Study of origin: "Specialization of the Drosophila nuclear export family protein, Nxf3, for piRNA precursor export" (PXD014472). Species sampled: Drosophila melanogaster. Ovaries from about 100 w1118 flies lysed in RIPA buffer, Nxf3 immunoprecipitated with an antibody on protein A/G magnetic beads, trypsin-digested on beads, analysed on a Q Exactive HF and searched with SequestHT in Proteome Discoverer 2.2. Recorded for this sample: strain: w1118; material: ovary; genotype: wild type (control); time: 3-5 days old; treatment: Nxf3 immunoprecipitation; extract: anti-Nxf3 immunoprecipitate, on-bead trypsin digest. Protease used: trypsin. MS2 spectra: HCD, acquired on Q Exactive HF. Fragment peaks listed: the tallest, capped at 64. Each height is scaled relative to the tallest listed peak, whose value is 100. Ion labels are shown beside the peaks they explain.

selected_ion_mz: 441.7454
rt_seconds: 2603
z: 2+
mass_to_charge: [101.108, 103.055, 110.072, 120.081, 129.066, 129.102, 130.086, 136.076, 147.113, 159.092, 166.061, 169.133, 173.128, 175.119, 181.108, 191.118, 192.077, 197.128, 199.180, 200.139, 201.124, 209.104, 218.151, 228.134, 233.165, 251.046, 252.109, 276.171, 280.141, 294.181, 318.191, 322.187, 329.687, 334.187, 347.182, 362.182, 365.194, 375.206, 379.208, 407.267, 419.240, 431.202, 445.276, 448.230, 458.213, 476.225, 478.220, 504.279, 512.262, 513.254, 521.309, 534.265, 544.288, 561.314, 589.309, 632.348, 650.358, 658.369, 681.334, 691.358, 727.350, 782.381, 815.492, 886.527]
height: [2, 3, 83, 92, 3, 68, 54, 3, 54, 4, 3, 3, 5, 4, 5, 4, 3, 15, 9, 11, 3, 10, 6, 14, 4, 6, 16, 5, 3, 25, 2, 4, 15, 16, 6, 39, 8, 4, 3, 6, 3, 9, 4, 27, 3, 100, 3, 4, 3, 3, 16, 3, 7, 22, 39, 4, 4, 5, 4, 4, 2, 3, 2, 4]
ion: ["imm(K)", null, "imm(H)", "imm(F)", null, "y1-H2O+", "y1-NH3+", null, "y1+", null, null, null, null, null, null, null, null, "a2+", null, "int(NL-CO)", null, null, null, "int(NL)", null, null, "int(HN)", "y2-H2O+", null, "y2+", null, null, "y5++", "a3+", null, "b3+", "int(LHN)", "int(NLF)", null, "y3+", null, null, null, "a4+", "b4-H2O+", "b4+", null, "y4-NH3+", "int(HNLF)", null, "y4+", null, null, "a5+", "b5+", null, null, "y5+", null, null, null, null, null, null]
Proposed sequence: [-17.0265]-QLHNLFK (0.99)
Modified residues: cyclisation to pyroglutamate on the N-terminus
Mass error: +0.4 ppm
Share of listed intensity explained: 83%
Bonds covered: 5 of 6
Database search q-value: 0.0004
Observed mass: 881.476 Da